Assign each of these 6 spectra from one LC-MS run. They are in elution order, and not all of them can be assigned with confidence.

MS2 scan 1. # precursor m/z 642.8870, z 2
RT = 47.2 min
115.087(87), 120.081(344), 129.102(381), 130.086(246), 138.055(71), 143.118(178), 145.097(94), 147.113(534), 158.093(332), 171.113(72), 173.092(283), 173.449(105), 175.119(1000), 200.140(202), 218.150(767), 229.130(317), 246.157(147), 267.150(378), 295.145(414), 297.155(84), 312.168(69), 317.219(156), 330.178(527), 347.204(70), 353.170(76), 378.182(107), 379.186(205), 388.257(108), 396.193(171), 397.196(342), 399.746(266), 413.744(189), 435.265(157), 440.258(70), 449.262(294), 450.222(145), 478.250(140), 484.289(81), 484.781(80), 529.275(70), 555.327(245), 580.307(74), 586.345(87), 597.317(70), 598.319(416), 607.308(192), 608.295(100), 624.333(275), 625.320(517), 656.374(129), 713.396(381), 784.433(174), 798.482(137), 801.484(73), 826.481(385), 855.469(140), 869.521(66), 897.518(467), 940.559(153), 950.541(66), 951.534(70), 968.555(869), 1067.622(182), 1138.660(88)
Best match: LGGNK(me)ATGIAAVAK
Assignment confidence: 0.85
Alternatives: nothing close
Chemical formula: C56H101N17O17 | Cleavages seen: 11 of 13 | Protein: Outer membrane autotransporter barrel domain protein (HMPREF0397_1639, D5REK4) | Position in protein: 2071-2084 | Protein's organism: Fusobacterium nucleatum | Residues whose order the peaks leave open: G3-K5
Peak identities:
115.087(87) "unknown", 120.081(344) "unknown", 129.102(381) "y(1)-H2O", 130.086(246) "y(1)-NH3", 138.055(71) "unknown", 143.118(178) "a(2)", 145.097(94) "internal AT-CO", 147.113(534) "y(1)", 158.093(332) "unknown", 171.113(72) "b(2)", 173.092(283) "internal AT", 173.449(105) "unknown", 175.119(1000) "unknown", 200.140(202) "a(3)", 218.150(767) "y(2)", 229.130(317) "unknown", 246.157(147) "unknown", 267.150(378) "unknown", 295.145(414) "unknown", 297.155(84) "unknown", 312.168(69) "unknown", 317.219(156) "y(3)", 330.178(527) "unknown", 347.204(70) "unknown", 353.170(76) "unknown", 378.182(107) "unknown", 379.186(205) "unknown", 388.257(108) "y(4)", 396.193(171) "unknown", 397.196(342) "unknown", 399.746(266) "unknown", 413.744(189) "b(9)++", 435.265(157) "unknown", 440.258(70) "b(10)-H2O++", 449.262(294) "b(10)++", 450.222(145) "unknown", 478.250(140) "unknown", 484.289(81) "b(5)", 484.781(80) "b(11)++", 529.275(70) "unknown", 555.327(245) "b(6)", 580.307(74) "unknown", 586.345(87) "y(13)++", 597.317(70) "unknown", 598.319(416) "unknown", 607.308(192) "unknown", 608.295(100) "unknown", 624.333(275) "unknown", 625.320(517) "unknown", 656.374(129) "b(7)", 713.396(381) "b(8)", 784.433(174) "unknown", 798.482(137) "a(9)", 801.484(73) "y(9)", 826.481(385) "b(9)", 855.469(140) "unknown", 869.521(66) "a(10)", 897.518(467) "b(10)", 940.559(153) "a(11)", 950.541(66) "b(11)-H2O", 951.534(70) "b(11)-NH3", 968.555(869) "b(11)", 1067.622(182) "b(12)", 1138.660(88) "b(13)"

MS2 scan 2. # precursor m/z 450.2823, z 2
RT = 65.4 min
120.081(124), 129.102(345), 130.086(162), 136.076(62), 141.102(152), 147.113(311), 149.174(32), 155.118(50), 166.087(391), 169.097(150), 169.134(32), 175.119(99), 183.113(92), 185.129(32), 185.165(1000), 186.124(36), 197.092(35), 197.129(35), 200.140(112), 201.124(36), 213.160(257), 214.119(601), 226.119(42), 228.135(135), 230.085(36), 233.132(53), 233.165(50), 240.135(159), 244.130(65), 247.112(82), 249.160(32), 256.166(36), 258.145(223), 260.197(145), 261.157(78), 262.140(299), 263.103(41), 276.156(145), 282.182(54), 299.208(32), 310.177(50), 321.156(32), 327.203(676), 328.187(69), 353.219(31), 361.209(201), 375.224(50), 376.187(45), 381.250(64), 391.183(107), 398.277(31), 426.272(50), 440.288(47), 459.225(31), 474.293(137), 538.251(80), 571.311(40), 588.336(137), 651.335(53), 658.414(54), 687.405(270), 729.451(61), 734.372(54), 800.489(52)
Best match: VIVNLVN(deam)K
Assignment confidence: 0.98
Alternatives: nothing close
Chemical formula: C41H74N10O12 | Cleavages seen: 7 of 7 | Protein: Large ribosomal subunit protein uL4 (rplD, Q8RIF6) | Position in protein: 138-145 | Protein's organism: Fusobacterium nucleatum | Residues whose order the peaks leave open: none
Peak identities:
120.081(124) "unknown", 129.102(345) "y(1)-H2O", 130.086(162) "y(1)-NH3", 136.076(62) "unknown", 141.102(152) "unknown", 147.113(311) "y(1)", 149.174(32) "unknown", 155.118(50) "unknown", 166.087(391) "unknown", 169.097(150) "unknown", 169.134(32) "unknown", 175.119(99) "unknown", 183.113(92) "unknown", 185.129(32) "unknown", 185.165(1000) "a(2)", 186.124(36) "unknown", 197.092(35) "unknown", 197.129(35) "unknown", 200.140(112) "unknown", 201.124(36) "unknown", 213.160(257) "b(2)", 214.119(601) "unknown", 226.119(42) "unknown", 228.135(135) "unknown", 230.085(36) "unknown", 233.132(53) "unknown", 233.165(50) "unknown", 240.135(159) "unknown", 244.130(65) "y(2)-H2O", 247.112(82) "unknown", 249.160(32) "unknown", 256.166(36) "unknown", 258.145(223) "unknown", 260.197(145) "unknown", 261.157(78) "unknown", 262.140(299) "y(2)", 263.103(41) "unknown", 276.156(145) "unknown", 282.182(54) "unknown", 299.208(32) "unknown", 310.177(50) "unknown", 321.156(32) "unknown", 327.203(676) "internal IVN", 328.187(69) "internal LVN(deam)", 353.219(31) "unknown", 361.209(201) "y(3)", 375.224(50) "unknown", 376.187(45) "unknown", 381.250(64) "unknown", 391.183(107) "unknown", 398.277(31) "a(4)", 426.272(50) "b(4)", 440.288(47) "internal IVNL", 459.225(31) "unknown", 474.293(137) "y(4)", 538.251(80) "unknown", 571.311(40) "y(5)-NH3", 588.336(137) "y(5)", 651.335(53) "unknown", 658.414(54) "unknown", 687.405(270) "y(6)", 729.451(61) "unknown", 734.372(54) "unknown", 800.489(52) "y(7)"

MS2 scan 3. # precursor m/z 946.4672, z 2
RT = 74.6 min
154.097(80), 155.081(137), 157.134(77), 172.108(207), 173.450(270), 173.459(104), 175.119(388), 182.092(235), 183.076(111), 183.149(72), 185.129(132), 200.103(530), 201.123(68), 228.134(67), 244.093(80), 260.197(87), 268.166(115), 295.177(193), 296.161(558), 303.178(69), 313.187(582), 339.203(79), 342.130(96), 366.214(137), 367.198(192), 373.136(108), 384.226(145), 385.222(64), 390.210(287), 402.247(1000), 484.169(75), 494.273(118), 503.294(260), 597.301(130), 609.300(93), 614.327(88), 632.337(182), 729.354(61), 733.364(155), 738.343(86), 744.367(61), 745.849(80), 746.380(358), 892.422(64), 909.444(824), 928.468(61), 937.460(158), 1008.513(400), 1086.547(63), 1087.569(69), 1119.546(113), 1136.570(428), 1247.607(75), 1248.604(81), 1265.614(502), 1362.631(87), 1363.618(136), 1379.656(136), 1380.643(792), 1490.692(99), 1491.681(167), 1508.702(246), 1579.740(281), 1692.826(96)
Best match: QALAQN(deam)EQVYNELSQR
Assignment confidence: 0.99
Alternatives: nothing close
Chemical formula: C79H126N24O30 | Cleavages seen: 14 of 15 | Protein: Adhesion protein FadA (fadA2, D5RDZ5) | Position in protein: 59-74 | Protein's organism: Fusobacterium nucleatum | Residues whose order the peaks leave open: Q1-A2
Peak identities:
154.097(80) "unknown", 155.081(137) "unknown", 157.134(77) "internal AL-CO", 172.108(207) "a(2)", 173.450(270) "unknown", 173.459(104) "unknown", 175.119(388) "y(1)", 182.092(235) "b(2)-H2O", 183.076(111) "b(2)-NH3", 183.149(72) "unknown", 185.129(132) "internal AL", 200.103(530) "b(2)", 201.123(68) "internal LS", 228.134(67) "internal QV", 244.093(80) "internal QN(deam)", 260.197(87) "unknown", 268.166(115) "unknown", 295.177(193) "b(3)-H2O", 296.161(558) "b(3)-NH3", 303.178(69) "y(2)", 313.187(582) "b(3)", 339.203(79) "unknown", 342.130(96) "unknown", 366.214(137) "b(4)-H2O", 367.198(192) "b(4)-NH3", 373.136(108) "internal QN(deam)E", 384.226(145) "b(4)", 385.222(64) "unknown", 390.210(287) "y(3)", 402.247(1000) "unknown", 484.169(75) "unknown", 494.273(118) "b(5)-H2O", 503.294(260) "y(4)", 597.301(130) "unknown", 609.300(93) "b(6)-H2O", 614.327(88) "y(5)-H2O", 632.337(182) "y(5)", 729.354(61) "y(6)-NH3", 733.364(155) "unknown", 738.343(86) "b(7)-H2O", 744.367(61) "unknown", 745.849(80) "y(12)-H2O++", 746.380(358) "y(6)", 892.422(64) "y(7)-NH3", 909.444(824) "y(7)", 928.468(61) "unknown", 937.460(158) "p-H2O++", 1008.513(400) "y(8)", 1086.547(63) "unknown", 1087.569(69) "unknown", 1119.546(113) "y(9)-NH3", 1136.570(428) "y(9)", 1247.607(75) "y(10)-H2O", 1248.604(81) "y(10)-H2O isotope", 1265.614(502) "y(10)", 1362.631(87) "y(11)-H2O", 1363.618(136) "y(11)-NH3", 1379.656(136) "unknown", 1380.643(792) "y(11)", 1490.692(99) "y(12)-H2O", 1491.681(167) "y(12)-NH3", 1508.702(246) "y(12)", 1579.740(281) "y(13)", 1692.826(96) "y(14)"

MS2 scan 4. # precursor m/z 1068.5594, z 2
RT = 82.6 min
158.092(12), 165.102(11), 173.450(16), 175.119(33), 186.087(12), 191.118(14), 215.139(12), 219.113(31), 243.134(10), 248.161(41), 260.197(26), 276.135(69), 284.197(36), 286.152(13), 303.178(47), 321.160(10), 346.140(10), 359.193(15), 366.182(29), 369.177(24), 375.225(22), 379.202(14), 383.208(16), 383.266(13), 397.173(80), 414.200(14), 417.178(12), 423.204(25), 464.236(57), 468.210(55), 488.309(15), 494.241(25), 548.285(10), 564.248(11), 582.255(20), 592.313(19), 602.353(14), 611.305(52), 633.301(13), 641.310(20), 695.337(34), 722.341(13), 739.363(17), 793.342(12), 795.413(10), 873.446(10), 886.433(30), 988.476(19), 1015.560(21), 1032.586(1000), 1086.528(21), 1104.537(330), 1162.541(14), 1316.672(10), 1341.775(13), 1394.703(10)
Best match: YLRDLPDDSSPALVGGVMTK with an M+2 precursor
Assignment confidence: 0.80
Alternatives: nothing close
Peak identities:
158.092(12) "unknown", 165.102(11) "unknown", 173.450(16) "unknown", 175.119(33) "unknown", 186.087(12) "unknown", 191.118(14) "unknown", 215.139(12) "unknown", 219.113(31) "unknown", 243.134(10) "unknown", 248.161(41) "y(2)", 260.197(26) "unknown", 276.135(69) "unknown", 284.197(36) "unknown", 286.152(13) "unknown", 303.178(47) "unknown", 321.160(10) "unknown", 346.140(10) "unknown", 359.193(15) "unknown", 366.182(29) "unknown", 369.177(24) "unknown", 375.225(22) "unknown", 379.202(14) "y(3)", 383.208(16) "unknown", 383.266(13) "unknown", 397.173(80) "unknown", 414.200(14) "unknown", 417.178(12) "unknown", 423.204(25) "unknown", 464.236(57) "unknown", 468.210(55) "unknown", 488.309(15) "unknown", 494.241(25) "unknown", 548.285(10) "b(4)", 564.248(11) "unknown", 582.255(20) "unknown", 592.313(19) "y(6)", 602.353(14) "unknown", 611.305(52) "unknown", 633.301(13) "unknown", 641.310(20) "unknown", 695.337(34) "unknown", 722.341(13) "unknown", 739.363(17) "unknown", 793.342(12) "unknown", 795.413(10) "unknown", 873.446(10) "b(7)", 886.433(30) "unknown", 988.476(19) "b(8)", 1015.560(21) "unknown", 1032.586(1000) "unknown", 1086.528(21) "unknown", 1104.537(330) "unknown", 1162.541(14) "b(10)", 1316.672(10) "unknown", 1341.775(13) "unknown", 1394.703(10) "unknown"

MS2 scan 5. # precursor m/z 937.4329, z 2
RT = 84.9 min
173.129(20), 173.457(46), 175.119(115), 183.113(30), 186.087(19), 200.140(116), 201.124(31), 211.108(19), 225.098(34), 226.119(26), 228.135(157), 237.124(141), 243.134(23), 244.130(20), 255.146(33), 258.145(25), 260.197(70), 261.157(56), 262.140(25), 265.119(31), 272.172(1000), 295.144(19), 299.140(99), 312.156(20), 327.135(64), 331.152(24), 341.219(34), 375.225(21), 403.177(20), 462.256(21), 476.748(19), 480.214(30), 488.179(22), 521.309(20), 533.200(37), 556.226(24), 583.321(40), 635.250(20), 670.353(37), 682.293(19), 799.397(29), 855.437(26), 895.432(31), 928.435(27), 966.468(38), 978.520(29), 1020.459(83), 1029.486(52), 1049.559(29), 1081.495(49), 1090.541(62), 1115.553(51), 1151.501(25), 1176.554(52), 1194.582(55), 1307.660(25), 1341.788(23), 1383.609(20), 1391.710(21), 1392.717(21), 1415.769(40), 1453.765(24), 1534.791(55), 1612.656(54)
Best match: TYGNNFFTEESPVDPR with an M+1 precursor
Assignment confidence: 0.90
Alternatives: nothing close
Chemical formula: C83H117N21O29 | Cleavages seen: 9 of 15 | Residues whose order the peaks leave open: T1-Y2, G3-F6, P12-D14
Peak identities:
173.129(20) "unknown", 173.457(46) "unknown", 175.119(115) "y(1)", 183.113(30) "unknown", 186.087(19) "unknown", 200.140(116) "unknown", 201.124(31) "unknown", 211.108(19) "unknown", 225.098(34) "unknown", 226.119(26) "unknown", 228.135(157) "unknown", 237.124(141) "a(2)", 243.134(23) "unknown", 244.130(20) "unknown", 255.146(33) "y(2)-NH3", 258.145(25) "unknown", 260.197(70) "unknown", 261.157(56) "unknown", 262.140(25) "unknown", 265.119(31) "b(2)", 272.172(1000) "y(2)", 295.144(19) "internal FF", 299.140(99) "unknown", 312.156(20) "internal PVD", 327.135(64) "unknown", 331.152(24) "unknown", 341.219(34) "unknown", 375.225(21) "unknown", 403.177(20) "unknown", 462.256(21) "unknown", 476.748(19) "unknown", 480.214(30) "unknown", 488.179(22) "unknown", 521.309(20) "unknown", 533.200(37) "b(5)-NH3", 556.226(24) "unknown", 583.321(40) "y(5)", 635.250(20) "unknown", 670.353(37) "y(6)", 682.293(19) "unknown", 799.397(29) "y(7)", 855.437(26) "unknown", 895.432(31) "unknown", 928.435(27) "y(8)", 966.468(38) "unknown", 978.520(29) "unknown", 1020.459(83) "unknown", 1029.486(52) "y(9)", 1049.559(29) "unknown", 1081.495(49) "unknown", 1090.541(62) "unknown", 1115.553(51) "unknown", 1151.501(25) "unknown", 1176.554(52) "y(10)", 1194.582(55) "unknown", 1307.660(25) "unknown", 1341.788(23) "unknown", 1383.609(20) "unknown", 1391.710(21) "unknown", 1392.717(21) "unknown", 1415.769(40) "unknown", 1453.765(24) "unknown", 1534.791(55) "unknown", 1612.656(54) "unknown"

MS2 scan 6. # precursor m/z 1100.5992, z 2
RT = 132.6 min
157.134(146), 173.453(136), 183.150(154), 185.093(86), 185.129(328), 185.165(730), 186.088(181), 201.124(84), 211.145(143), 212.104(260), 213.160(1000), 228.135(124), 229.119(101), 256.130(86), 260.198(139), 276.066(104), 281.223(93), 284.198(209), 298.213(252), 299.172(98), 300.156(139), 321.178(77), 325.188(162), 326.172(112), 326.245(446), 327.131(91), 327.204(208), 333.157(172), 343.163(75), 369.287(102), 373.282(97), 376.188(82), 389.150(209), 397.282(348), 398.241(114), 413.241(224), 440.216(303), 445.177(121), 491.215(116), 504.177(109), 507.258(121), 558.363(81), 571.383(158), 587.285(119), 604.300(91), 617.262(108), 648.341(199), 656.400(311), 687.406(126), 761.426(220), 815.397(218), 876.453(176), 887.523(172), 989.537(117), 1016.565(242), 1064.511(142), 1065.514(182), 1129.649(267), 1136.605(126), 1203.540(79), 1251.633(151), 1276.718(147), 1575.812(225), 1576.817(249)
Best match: LVIALDPNIDFLDIC(cam)DILK
Assignment confidence: 0.50
Alternatives: LVIALNPDIDFLDLC(cam)DILK, probability 0.45
Different peptides fit this precursor.
Peak identities, assuming the first:
157.134(146) "unknown", 173.453(136) "unknown", 183.150(154) "unknown", 185.093(86) "unknown", 185.129(328) "unknown", 185.165(730) "a(2)", 186.088(181) "unknown", 201.124(84) "unknown", 211.145(143) "unknown", 212.104(260) "unknown", 213.160(1000) "b(2)", 228.135(124) "unknown", 229.119(101) "unknown", 256.130(86) "unknown", 260.198(139) "y(2)", 276.066(104) "unknown", 281.223(93) "unknown", 284.198(209) "internal VIA", 298.213(252) "internal IAL", 299.172(98) "unknown", 300.156(139) "internal ALD", 321.178(77) "unknown", 325.188(162) "internal PNI", 326.172(112) "internal LDP", 326.245(446) "b(3)", 327.131(91) "internal DPN", 327.204(208) "unknown", 333.157(172) "unknown", 343.163(75) "internal NID", 369.287(102) "a(4)", 373.282(97) "y(3)", 376.188(82) "internal IDF", 389.150(209) "internal DIC(cam)", 397.282(348) "b(4)", 398.241(114) "unknown", 413.241(224) "internal IALD", 440.216(303) "internal LDPN", 445.177(121) "unknown", 491.215(116) "internal DFLD", 504.177(109) "internal DIC(cam)D", 507.258(121) "unknown", 558.363(81) "unknown", 571.383(158) "unknown", 587.285(119) "internal PNIDF", 604.300(91) "unknown", 617.262(108) "unknown", 648.341(199) "y(5)", 656.400(311) "unknown", 687.406(126) "unknown", 761.426(220) "y(6)", 815.397(218) "unknown", 876.453(176) "y(7)", 887.523(172) "unknown", 989.537(117) "y(8)", 1016.565(242) "unknown", 1064.511(142) "unknown", 1065.514(182) "unknown", 1129.649(267) "unknown", 1136.605(126) "y(9)", 1203.540(79) "unknown", 1251.633(151) "y(10)", 1276.718(147) "unknown", 1575.812(225) "y(13)", 1576.817(249) "y(13) isotope"

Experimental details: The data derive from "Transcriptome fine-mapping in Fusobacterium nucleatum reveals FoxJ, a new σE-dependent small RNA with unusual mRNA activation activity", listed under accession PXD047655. The sample under study is from Fusobacterium nucleatum subsp. nucleatum ATCC 23726. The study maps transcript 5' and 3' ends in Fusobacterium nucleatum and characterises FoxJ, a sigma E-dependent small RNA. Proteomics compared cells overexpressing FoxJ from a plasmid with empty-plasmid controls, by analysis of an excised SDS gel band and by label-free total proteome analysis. Conditions of this sample: strain: ATCC 23726; material: cells; genome: NZ_CP028109.1. The protease used was trypsin. Instrument and fragmentation method: Orbitrap Fusion, HCD.